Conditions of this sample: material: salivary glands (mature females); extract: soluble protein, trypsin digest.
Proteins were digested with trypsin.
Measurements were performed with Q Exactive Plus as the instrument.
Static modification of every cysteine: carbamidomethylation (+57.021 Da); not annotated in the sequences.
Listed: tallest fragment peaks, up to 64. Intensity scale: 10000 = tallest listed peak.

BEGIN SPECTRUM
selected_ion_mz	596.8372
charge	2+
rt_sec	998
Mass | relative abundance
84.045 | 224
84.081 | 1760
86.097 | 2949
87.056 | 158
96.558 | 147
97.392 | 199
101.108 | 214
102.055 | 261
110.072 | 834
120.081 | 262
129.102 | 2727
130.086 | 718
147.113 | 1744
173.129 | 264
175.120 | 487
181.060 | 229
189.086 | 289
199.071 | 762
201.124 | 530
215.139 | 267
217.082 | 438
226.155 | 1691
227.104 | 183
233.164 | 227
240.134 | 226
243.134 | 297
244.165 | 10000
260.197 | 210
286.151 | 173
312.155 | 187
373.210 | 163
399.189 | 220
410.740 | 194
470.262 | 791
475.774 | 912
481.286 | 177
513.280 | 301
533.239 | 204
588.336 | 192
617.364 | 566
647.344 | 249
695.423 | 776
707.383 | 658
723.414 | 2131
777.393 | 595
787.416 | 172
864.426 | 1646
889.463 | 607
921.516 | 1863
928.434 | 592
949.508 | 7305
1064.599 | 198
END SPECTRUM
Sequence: LENRPIPEPK (99%)
Theoretical neutral mass: 1191.6612 Da
Precursor error: -1.1 ppm
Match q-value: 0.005
Measured neutral mass: 1191.660 Da
Stretches of unproven order: L1-E2, N3-R4, P5-I6
Peak annotations: imm. E-H2O (84.045), imm. K-NH3 (84.081), imm. L/I (86.097), imm. N (87.056), imm. K (101.108), imm. E (102.055), y1-H2O (129.102), y1-NH3 (130.086), y1 (147.113), a2 (215.139), y2-H2O (226.155), PE internal (227.104), b2 (243.134), y2 (244.165), y3 (373.210), b7++ (410.740), y4 (470.262), y8++ (475.774), NRPI internal (481.286), b4 (513.280), a6 (695.423), b6 (723.414), a8 (921.516), b8 (949.508)